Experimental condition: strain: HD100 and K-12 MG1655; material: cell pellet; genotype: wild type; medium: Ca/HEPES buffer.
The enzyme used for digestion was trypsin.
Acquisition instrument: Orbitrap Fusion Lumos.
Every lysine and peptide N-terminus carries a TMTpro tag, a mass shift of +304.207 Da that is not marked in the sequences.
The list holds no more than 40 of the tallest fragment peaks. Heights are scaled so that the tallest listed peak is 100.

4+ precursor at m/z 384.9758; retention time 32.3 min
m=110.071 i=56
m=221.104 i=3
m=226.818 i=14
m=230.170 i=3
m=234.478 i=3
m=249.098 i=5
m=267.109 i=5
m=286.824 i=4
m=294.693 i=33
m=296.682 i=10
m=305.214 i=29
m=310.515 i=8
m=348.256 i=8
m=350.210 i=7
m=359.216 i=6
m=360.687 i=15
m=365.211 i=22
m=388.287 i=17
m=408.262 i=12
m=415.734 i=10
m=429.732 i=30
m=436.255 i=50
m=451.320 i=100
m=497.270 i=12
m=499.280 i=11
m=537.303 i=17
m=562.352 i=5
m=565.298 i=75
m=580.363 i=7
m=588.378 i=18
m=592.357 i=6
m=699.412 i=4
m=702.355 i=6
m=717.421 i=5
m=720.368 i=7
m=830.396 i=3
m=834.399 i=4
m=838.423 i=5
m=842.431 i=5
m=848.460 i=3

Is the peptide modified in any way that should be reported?
Negative.

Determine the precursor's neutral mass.
1535.874 Da, the result of (m/z minus 1.00728) times 4.

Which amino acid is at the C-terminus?
That is lysine (K).

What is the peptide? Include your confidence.
- MRHEVEK (0.99)

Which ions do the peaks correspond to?
- y1, 451.320
- imm H, 110.071
- b1, 436.255
- b4 2+, 429.732
- whole tag, 305.214
- b3 2+, 365.211
- a1, 408.262
- b2 2+, 296.682
- y2, 580.363
- b2, 592.357
- int(HE-H2O), 249.098
- y2-H2O, 562.352
- int(HE), 267.109
- b4 3+, 286.824

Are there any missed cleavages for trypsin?
Missed cleavages: 1; C-terminal to R2.

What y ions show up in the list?
y1 and y2.

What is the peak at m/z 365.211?
The m/z 365.211 peak is b3 2+, meaning the first 3 residues (MRH), charge 2+.

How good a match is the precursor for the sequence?
Compared with the calculated m/z (384.9758), the error amounts to +0.1 ppm.